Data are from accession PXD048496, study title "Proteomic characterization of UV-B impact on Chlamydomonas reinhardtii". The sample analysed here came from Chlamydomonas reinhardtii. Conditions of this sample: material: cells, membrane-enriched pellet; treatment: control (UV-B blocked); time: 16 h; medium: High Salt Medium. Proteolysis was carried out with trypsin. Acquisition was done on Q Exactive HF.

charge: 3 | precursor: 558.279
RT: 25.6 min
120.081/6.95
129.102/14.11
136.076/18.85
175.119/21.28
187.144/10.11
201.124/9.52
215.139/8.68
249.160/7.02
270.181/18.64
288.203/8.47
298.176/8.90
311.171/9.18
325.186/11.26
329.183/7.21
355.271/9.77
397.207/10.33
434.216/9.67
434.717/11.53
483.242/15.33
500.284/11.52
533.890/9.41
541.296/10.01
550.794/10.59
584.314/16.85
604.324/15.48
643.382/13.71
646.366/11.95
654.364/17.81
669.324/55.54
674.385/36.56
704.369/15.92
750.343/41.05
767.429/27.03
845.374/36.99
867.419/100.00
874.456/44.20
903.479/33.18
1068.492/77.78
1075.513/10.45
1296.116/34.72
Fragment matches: 136.076 immonium Y, 175.119 y1, 311.171 b4-H2O, 329.183 b4, 434.216 y7^2+, 483.242 y4, 669.324 y5, 867.419 y7, 1068.492 y9
ID: GATVYLSNPTWGNHR
Assignment confidence: 90%
Other candidates: none in contention
Modifications: none | Molecular formula: C74H109N23O22 | Theoretical neutral mass: 1671.8118 Da | Matched intensity: 37% | Bonds covered: 6 of 14 | Source protein: Aspartate aminotransferase (CHLRE_02g097900v5, A8I263) | Species: Chlamydomonas reinhardtii | Measured neutral mass: 1671.815 Da